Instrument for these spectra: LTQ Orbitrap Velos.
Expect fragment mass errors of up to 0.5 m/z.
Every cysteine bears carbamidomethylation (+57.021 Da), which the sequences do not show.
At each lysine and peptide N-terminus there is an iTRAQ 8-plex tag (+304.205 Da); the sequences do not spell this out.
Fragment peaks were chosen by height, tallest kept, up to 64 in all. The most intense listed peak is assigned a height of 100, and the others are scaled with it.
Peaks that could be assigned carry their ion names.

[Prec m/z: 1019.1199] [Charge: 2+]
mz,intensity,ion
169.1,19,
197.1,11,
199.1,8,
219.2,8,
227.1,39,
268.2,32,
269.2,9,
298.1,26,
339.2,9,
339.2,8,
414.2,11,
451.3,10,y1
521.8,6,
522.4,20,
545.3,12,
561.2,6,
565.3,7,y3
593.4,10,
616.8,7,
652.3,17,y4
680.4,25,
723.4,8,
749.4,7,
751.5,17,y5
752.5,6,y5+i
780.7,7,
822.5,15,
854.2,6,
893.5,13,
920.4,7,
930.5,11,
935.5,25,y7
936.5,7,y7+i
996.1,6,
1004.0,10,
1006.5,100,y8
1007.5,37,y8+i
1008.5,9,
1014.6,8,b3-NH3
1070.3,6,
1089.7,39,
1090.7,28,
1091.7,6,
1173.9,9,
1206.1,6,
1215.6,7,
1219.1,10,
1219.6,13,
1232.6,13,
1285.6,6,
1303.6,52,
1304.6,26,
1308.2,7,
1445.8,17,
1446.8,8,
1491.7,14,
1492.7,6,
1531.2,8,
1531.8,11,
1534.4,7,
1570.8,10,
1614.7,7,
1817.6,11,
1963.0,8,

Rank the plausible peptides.
1) M(+15.99)KFAALVSGGK (confidence 0.98)

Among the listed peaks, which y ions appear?
y1, y3, y4, y5, y7 and y8.